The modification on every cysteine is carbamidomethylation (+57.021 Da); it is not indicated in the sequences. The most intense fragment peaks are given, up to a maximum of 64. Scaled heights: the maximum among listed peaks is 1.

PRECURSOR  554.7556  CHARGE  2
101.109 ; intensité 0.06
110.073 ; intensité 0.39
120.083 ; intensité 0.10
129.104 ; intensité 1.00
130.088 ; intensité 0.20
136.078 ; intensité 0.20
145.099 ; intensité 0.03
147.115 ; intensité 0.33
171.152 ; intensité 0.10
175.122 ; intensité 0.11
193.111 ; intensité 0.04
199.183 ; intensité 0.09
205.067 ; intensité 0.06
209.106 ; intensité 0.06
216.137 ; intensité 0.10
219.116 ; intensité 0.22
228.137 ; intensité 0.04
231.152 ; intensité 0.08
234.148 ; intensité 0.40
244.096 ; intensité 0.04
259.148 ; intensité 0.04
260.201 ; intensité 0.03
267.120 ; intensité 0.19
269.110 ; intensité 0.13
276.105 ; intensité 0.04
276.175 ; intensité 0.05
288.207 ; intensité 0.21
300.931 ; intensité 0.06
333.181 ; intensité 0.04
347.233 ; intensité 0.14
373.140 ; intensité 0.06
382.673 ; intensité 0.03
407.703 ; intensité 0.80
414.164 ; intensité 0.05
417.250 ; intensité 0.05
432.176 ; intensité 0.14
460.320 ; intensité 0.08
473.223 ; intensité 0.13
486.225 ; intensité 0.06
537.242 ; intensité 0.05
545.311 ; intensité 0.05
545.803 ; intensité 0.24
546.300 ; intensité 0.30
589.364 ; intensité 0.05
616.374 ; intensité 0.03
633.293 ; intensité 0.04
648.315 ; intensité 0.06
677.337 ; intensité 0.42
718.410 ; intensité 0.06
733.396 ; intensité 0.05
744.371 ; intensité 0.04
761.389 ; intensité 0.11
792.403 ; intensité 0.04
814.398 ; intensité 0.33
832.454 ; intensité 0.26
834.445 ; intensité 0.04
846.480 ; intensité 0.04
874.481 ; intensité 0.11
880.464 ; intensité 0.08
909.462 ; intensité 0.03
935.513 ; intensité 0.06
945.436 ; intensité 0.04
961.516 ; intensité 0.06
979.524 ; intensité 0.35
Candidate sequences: {"YMHMEELR": "secure"}
Modified residues: none
Formula: C47H73N13O14S2
Mass error: +11.3 ppm
Backbone bonds with an ion: 7 of 7
Measured neutral mass: 1107.497 Da
Residues whose order the peaks leave open: none
Fragment annotation:
m/z 175.12: y1
m/z 288.21: y2
m/z 417.25: y3
m/z 546.30: y4
m/z 677.34: y5
m/z 814.40: y6
m/z 407.70: y6 2+
m/z 945.44: y7
m/z 473.22: y7 2+
m/z 432.18: b3
m/z 414.16: b3-H2O
m/z 267.12: a2
m/z 110.07: imm(H)
m/z 136.08: imm(Y)

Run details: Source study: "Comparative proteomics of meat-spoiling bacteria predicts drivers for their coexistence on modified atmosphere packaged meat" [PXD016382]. Sample conditions: material: bacterial cells; medium: meat simulation medium; time: exponential growth phase. Protease used: trypsin. The measurements used Q Exactive HF-X as the mass spectrometer and HCD for fragmentation.